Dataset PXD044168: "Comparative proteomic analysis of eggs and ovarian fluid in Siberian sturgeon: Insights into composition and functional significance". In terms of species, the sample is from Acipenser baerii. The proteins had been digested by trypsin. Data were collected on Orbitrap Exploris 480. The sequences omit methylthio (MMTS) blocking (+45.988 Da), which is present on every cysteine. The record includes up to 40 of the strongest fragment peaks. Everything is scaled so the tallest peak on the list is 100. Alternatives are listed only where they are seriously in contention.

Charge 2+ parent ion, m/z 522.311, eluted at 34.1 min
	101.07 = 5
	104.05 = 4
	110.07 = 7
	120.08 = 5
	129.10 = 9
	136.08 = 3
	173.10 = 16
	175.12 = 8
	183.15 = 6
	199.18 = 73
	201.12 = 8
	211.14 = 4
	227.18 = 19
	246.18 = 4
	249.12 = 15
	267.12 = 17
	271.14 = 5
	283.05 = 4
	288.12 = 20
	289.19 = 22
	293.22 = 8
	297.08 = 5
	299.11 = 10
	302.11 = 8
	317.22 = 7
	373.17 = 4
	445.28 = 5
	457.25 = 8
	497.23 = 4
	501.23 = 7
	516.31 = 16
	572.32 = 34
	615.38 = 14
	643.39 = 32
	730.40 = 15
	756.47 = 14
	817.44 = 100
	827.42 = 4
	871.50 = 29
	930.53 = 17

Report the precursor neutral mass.
1042.607 Da, calculated as (m/z − 1.00728) × 2.

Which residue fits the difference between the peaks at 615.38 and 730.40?
The step is 115.02; aspartate (D) has residue mass 115.03 and matches it.

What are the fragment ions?
246.18 y2
317.22 y3
445.28 y4
516.31 y5
615.38 y6
730.40 y7
817.44 y8
930.53 y9
227.18 b2
129.10 y1-H2O
457.25 y9-NH3++
199.18 a2
271.14 int(AQA)
101.07 Q immonium

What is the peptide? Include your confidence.
LLSDVAQAVK
Confidence in the match: very likely